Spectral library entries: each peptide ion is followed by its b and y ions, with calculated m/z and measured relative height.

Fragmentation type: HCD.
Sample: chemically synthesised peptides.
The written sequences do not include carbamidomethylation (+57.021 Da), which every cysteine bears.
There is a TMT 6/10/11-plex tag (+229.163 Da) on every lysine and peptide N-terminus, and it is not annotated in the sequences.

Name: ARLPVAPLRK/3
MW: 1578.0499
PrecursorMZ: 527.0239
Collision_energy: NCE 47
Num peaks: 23
229.1579 31 b_2^2
285.6999 7 b_3^2
301.2073 24 b_1
334.2263 18 b_4^2
371.7605 8 y_4^2
376.2757 100 y_1
383.7605 12 b_5^2
407.2790 3 y_5^2
419.2790 25 b_6^2
457.3084 32 b_2
467.8054 15 b_7^2
505.3396 24 y_7^2
524.3475 8 b_8^2
561.8817 10 y_8^2
570.3925 11 b_3
602.3980 7 b_9^2
667.4453 7 b_4
742.5137 7 y_4
766.5137 16 b_5
813.5508 7 y_5
837.5508 20 b_6
912.6192 5 y_6
1009.6720 23 y_7

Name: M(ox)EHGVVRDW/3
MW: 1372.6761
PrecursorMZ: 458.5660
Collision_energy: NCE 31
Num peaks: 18
205.0972 3 y_1
320.1241 2 y_2
322.1572 19 b_3^2
350.6679 16 b_4^2
366.1954 4 y_6^2
377.2056 5 b_1
400.2021 5 b_5^2
434.7249 10 y_7^2
449.7363 1 b_6^2
476.2252 7 y_3
499.2462 3 y_8^2
506.2482 17 b_2
575.2936 47 y_4
643.3071 1 b_3
674.3621 27 y_5
700.3286 2 b_4
731.3835 100 y_6
868.4424 2 y_7

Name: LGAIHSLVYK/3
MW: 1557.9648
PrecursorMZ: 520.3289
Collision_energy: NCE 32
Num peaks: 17
343.2543 2 b_1
361.2315 62 b_5^2
376.2757 26 y_1
400.2757 2 b_2
404.7476 99 b_6^2
461.2896 28 b_7^2
471.3128 24 b_3
488.2949 8 y_6^2
510.8238 20 b_8^2
539.3391 100 y_2
584.3969 74 b_4
592.3555 1 b_9^2
638.4075 65 y_3
721.4558 7 b_5
751.4915 28 y_4
808.4879 2 b_6
838.5236 36 y_5

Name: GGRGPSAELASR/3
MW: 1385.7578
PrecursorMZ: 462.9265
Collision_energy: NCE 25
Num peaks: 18
175.1190 64 y_1
250.6608 35 b_3^2
262.1510 10 y_2
279.1715 18 b_4^2
333.1881 16 y_3
371.2139 5 b_6^2
406.7325 12 b_7^2
415.7220 10 y_8^2
446.2722 55 y_4
471.2538 77 b_8^2
527.7958 41 b_9^2
563.3143 79 b_10^2
575.3148 36 y_5
606.8303 100 b_11^2
646.3519 23 y_6
733.3839 12 y_7
830.4366 17 y_8
887.4581 19 y_9

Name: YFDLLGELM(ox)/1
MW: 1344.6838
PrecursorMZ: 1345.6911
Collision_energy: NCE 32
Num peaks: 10
166.0532 1 y_1
279.1373 2 y_2
393.2336 15 b_1
540.3019 11 b_2
655.3289 100 b_3
768.4130 61 b_4
881.4970 50 b_5
938.5185 27 b_6
1067.5610 60 b_7
1180.6451 21 b_8

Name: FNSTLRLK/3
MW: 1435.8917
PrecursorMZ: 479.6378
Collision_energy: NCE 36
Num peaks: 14
245.1835 2 y_2^2
323.2341 6 y_3^2
376.2757 100 y_1
377.2386 15 b_1
379.7761 9 y_4^2
473.8160 6 y_6^2
474.7769 36 b_6^2
489.3598 96 y_2
491.2816 32 b_2
530.8375 28 y_7^2
578.3136 36 b_3
679.3613 55 b_4
792.4453 17 b_5
1060.6676 4 y_7

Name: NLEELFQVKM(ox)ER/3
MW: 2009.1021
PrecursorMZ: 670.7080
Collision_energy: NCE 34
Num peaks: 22
175.1190 90 y_1
304.1616 14 y_2
344.2131 46 b_1
404.7310 7 y_4^2
451.1969 5 y_3
454.2653 7 y_5^2
457.2972 28 b_2
586.3398 46 b_3
591.8287 12 y_7^2
648.3708 45 y_8^2
712.8921 23 y_9^2
715.3824 100 b_4
777.4134 13 y_10^2
780.4635 45 b_9^2
808.4548 9 y_4
828.4664 75 b_5
833.9554 14 y_11^2
853.9812 7 b_10^2
907.5233 5 y_5
918.5025 29 b_11^2
975.5349 24 b_6
1103.5934 10 b_7

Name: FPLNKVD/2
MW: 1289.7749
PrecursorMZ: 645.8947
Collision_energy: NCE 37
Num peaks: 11
377.2386 91 b_1
457.7791 5 y_6^2
474.2914 4 b_2
529.8418 25 b_5^2
579.3760 23 b_6^2
587.3754 6 b_3
590.3711 10 y_3
701.4184 6 b_4
704.4140 17 y_4
817.4981 8 y_5
914.5508 100 y_6

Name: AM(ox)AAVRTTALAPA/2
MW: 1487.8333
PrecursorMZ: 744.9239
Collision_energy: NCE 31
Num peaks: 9
187.1077 100 y_2
258.1448 17 y_3
301.2073 14 b_1
559.8131 7 b_9^2
616.3552 31 b_10^2
651.8737 93 b_11^2
700.4001 7 b_12^2
1231.7030 3 b_10
1302.7401 14 b_11

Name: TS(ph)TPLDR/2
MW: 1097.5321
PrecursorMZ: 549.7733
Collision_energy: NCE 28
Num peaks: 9
175.1190 94 y_1
290.1459 6 y_2
331.2179 9 b_1
498.2162 24 b_2
500.2827 100 y_4
599.2639 12 b_3
601.3304 60 y_5
809.4008 9 b_5
924.4277 42 b_6

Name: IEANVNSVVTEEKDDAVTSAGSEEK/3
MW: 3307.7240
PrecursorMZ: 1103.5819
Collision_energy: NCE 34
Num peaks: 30
343.2543 36 b_1
376.2757 100 y_1
472.2969 45 b_2
505.3183 21 y_2
543.3340 28 b_3
634.3609 11 y_3
657.3769 38 b_4
721.3929 14 y_4
756.4453 32 b_5
778.4144 22 y_5
849.4515 21 y_6
870.4882 18 b_6
897.9779 11 y_13^2
936.4836 30 y_7
957.5203 20 b_7
962.4992 10 y_14^2
994.0410 27 b_14^2
1037.5312 45 y_8
1051.5546 64 b_15^2
1056.5887 28 b_8
1077.5443 18 y_16^2
1087.0731 18 b_16^2
1136.5996 27 y_9
1155.6571 16 b_9
1207.6367 45 y_10
1256.7048 11 b_10
1277.1503 16 y_20^2
1322.6637 28 y_11
1483.7457 19 y_24^2
1514.7899 16 b_12